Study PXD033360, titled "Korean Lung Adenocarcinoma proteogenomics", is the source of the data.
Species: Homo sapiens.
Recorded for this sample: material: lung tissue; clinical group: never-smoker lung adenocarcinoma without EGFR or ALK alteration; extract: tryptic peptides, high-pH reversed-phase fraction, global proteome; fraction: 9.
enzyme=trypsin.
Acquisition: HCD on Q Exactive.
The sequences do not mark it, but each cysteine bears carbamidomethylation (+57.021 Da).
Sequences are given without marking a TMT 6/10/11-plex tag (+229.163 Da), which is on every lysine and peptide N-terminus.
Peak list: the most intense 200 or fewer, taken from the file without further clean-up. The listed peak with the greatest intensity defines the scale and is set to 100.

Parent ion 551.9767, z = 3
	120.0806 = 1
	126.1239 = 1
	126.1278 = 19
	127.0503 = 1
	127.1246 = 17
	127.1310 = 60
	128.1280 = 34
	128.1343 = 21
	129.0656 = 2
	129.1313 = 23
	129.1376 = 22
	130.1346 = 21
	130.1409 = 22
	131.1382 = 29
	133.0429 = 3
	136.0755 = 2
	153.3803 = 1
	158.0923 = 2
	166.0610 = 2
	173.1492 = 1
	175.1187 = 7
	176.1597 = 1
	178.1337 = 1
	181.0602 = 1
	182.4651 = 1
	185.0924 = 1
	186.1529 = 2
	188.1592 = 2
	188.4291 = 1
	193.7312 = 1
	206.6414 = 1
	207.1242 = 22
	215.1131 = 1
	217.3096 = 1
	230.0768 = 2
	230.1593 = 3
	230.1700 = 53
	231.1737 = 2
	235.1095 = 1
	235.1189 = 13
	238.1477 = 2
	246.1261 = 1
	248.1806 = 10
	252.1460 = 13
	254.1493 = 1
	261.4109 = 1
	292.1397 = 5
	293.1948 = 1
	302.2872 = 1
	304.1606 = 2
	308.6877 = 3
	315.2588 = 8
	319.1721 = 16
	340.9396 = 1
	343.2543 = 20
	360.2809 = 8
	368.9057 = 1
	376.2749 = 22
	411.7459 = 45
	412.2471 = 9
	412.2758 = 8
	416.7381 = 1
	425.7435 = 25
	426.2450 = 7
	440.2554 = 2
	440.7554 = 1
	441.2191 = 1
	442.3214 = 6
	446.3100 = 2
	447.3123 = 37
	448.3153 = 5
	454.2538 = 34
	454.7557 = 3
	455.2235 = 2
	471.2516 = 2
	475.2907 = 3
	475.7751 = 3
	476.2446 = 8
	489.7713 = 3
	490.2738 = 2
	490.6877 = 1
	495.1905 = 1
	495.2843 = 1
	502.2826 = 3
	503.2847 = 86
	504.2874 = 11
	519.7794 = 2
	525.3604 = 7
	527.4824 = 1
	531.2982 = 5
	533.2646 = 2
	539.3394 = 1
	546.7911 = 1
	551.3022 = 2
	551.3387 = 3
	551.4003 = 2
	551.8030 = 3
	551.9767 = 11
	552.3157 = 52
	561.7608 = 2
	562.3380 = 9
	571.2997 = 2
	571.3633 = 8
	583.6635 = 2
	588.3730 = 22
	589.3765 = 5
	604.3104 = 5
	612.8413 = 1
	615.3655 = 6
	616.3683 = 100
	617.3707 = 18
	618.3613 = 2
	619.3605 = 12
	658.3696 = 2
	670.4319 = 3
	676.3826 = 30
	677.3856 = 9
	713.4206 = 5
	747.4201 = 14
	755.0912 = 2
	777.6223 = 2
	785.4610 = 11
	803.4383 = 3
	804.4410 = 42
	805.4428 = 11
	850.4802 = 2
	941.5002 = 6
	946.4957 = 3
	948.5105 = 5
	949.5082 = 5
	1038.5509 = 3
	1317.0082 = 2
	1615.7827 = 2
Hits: {"ICLPHGAGGDAK": "99%"}
Modifications: only the fixed ones
Precursor error: +0.5 ppm
Explained intensity: 74%
Bonds covered: 11 of 11
Observed mass: 1652.908 Da
Stretches of unproven order: none
Assignments:
* 376.27 = y1
* 447.31 = y2
* 562.34 = y3
* 619.36 = y4
* 676.38 = y5
* 747.42 = y6
* 804.44 = y7
* 941.50 = y8
* 471.25 = y8++
* 1038.55 = y9
* 519.78 = y9++
* 343.25 = b1
* 503.28 = b2
* 616.37 = b3
* 713.42 = b4
* 850.48 = b5
* 425.74 = b5++
* 454.25 = b6++
* 489.77 = b7++
* 546.79 = b9++
* 604.31 = b10++
* 658.37 = y5-H2O
* 416.74 = b5-H2O++
* 315.26 = a1
* 475.29 = a2
* 588.37 = a3
* 551.98 = p+++
* 129.07 = int(GA)
* 207.12 = int(PH-CO)
* 230.08 = int(GGD)
* 235.12 = int(PH)
* 292.14 = int(PHG)
* 133.04 = imm(C(cam))
* 230.17 = tag ion
* 126.12 = reporter
* 126.13 = reporter
* 127.12 = reporter
* 127.13 = reporter
* 128.13 = reporter
* 128.13 = reporter
* 129.13 = reporter
* 129.14 = reporter
* 130.13 = reporter
* 130.14 = reporter
* 131.14 = reporter
* 231.17 = tag ion iso1
* 426.25 = b5++ iso1
* 448.32 = y2 iso1
* 454.76 = b6++ iso1
* 490.27 = b7++ iso1
* 504.29 = b2 iso1
* 589.38 = a3 iso1
* 617.37 = b3 iso1
* 677.39 = y5 iso1
* 805.44 = y7 iso1